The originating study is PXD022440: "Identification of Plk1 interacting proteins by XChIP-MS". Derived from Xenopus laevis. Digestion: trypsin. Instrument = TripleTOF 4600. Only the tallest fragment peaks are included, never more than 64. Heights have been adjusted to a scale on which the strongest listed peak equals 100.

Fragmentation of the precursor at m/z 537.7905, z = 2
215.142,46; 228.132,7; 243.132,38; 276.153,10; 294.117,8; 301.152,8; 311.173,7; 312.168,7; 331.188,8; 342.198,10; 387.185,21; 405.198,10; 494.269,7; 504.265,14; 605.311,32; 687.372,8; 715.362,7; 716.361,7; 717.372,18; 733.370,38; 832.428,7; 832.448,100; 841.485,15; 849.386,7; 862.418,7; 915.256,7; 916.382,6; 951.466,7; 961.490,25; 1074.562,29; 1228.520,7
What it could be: {"LEVQTVEEK": "99%"}
Theoretical neutral mass: 1073.5605 Da; Bonds covered: 7 of 8; Neutral mass: 1073.566 Da; Residues whose order the peaks leave open: E8-K9
Fragment ions:
215.142	a2
228.132	int VQ
243.132	b2
276.153	y2
342.198	b3
387.185	y3-18
405.198	y3
504.265	y4
605.311	y5
715.362	y6-18
733.370	y6
832.448	y7
961.490	y8
1074.562	precursor